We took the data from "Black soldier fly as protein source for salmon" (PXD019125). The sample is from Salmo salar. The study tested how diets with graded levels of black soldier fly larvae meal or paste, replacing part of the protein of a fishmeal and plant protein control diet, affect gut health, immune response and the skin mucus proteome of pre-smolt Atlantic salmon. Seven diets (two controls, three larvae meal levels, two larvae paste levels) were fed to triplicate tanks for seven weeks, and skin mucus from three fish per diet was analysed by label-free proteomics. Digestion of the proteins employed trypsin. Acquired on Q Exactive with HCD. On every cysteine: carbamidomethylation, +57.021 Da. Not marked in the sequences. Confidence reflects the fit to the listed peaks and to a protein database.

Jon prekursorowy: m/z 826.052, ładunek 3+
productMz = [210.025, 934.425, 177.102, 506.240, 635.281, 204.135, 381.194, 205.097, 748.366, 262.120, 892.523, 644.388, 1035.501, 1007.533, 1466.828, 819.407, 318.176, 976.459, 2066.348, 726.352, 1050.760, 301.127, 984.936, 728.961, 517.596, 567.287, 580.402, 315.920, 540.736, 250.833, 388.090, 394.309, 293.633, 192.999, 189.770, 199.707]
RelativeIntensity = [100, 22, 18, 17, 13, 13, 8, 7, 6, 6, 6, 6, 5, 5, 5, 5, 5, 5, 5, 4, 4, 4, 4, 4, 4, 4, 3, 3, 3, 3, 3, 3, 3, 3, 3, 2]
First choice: GFGFVKYDNAEDAKDALEGMNGK (secure, 99%)
Modified residues: none
Chemical formula: C108H162N28O37S
Theoretical neutral mass: 2475.1376 Da
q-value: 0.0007
Observed mass: 2475.134 Da
Stretches of unproven order: G1-F2, F4-D12, A13-K14, G19-M20, G22-K23
Matched peaks:
204.135 y2
318.176 y3
506.240 y5
635.281 y6
748.366 y7
819.407 y8
934.425 y9
567.287 y11^2+
205.097 b2
262.120 b3
177.102 a2